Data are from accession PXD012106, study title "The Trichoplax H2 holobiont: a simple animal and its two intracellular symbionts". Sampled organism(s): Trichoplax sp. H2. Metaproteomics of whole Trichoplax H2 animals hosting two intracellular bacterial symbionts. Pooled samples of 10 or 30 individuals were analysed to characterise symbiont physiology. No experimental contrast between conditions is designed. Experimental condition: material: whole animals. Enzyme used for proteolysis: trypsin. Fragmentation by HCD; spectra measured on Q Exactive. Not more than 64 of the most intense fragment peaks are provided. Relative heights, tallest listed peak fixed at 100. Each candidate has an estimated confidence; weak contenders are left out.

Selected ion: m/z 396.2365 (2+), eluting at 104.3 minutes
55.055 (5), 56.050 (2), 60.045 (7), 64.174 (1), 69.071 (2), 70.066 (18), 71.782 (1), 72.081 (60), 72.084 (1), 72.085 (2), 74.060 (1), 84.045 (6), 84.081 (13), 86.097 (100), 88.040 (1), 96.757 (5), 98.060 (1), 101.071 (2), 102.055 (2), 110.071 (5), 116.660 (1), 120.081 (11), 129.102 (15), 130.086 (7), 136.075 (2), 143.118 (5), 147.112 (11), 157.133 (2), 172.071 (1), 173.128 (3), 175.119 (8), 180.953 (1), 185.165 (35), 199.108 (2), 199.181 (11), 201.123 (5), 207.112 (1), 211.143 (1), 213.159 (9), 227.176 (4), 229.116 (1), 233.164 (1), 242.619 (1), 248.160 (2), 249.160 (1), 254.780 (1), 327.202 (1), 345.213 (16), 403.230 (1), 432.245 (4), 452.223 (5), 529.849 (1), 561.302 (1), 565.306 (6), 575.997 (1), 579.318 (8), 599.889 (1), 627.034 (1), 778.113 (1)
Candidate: VLFSPTK
Match probability: 99%
Mods: none | Molecular formula: C38H62N8O10 | Error: -0.6 ppm | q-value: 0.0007 | From protein: Enoyl reductase (ER) domain-containing protein (TRIADDRAFT_63385, B3S6Q1) | Location: 229-235
Matched peaks: [(60.045, "imm. S"), (70.066, "imm. P"), (72.081, "imm. V"), (74.060, "imm. T"), (84.081, "imm. K-NH3"), (86.097, "imm. L/I"), (120.081, "imm. F"), (129.102, "y1-H2O"), (130.086, "y1-NH3"), (147.112, "y1"), (185.165, "a2"), (199.108, "internal PT"), (213.159, "b2"), (248.160, "y2"), (327.202, "y3-H2O"), (345.213, "y3"), (432.245, "y4"), (561.302, "y5-H2O"), (579.318, "y5")]